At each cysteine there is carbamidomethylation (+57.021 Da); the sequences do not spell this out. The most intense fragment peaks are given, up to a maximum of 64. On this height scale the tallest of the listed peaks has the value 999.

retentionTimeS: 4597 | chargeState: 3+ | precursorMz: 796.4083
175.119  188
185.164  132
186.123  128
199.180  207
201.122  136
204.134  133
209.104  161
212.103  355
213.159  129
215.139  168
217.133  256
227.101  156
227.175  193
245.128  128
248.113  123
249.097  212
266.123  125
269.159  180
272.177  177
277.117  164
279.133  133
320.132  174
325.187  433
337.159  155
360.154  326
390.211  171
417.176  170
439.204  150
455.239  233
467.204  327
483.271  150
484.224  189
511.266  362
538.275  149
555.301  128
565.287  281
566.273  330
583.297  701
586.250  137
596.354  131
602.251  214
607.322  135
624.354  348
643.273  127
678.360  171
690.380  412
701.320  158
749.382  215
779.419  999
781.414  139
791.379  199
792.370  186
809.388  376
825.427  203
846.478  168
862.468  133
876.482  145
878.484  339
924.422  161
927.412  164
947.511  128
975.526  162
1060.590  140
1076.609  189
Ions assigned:
mz,ion
269.159,y2 +LH
455.239,y3 +W
779.419,y6 +PNL
390.211,y6²⁺
878.484,y7 +V
266.123,b2 +QH
337.159,b3 +A
484.224,b4 +F
583.297,b5 +V
809.388,b7 +PE
248.113,b2-H2O
249.097,b2-NH3
320.132,b3-NH3
467.204,b4-NH3
565.287,b5-H2O
566.273,b5-NH3
791.379,b7-H2O
792.370,b7-NH3
555.301,a5
325.187,int PNL
360.154,int PFD
417.176,int PFDG
511.266,int PNLW
586.250,int PEPFD
602.251,int PFDGAN
643.273,int PEPFDG
Candidates:
#1 QHAFVPEPFDGANVVPNLWLH [90%]
PTMs: none
Chemical formula: C113H159N29O29
Monoisotopic mass: 2386.1859 Da
Error: +7.2 ppm
Intensity explained: 52%
Precursor neutral mass: 2386.203 Da
Termini: one end was not made by the enzyme
Order not fixed by the main ion series: Q1-H2, P6-E7, P8-V14, P16-L18, L20-H21

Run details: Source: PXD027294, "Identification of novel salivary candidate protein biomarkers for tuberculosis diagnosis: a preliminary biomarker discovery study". Sample organism: Homo sapiens. Digestion of the proteins employed trypsin. MS instrument: Q Exactive | fragmentation: HCD.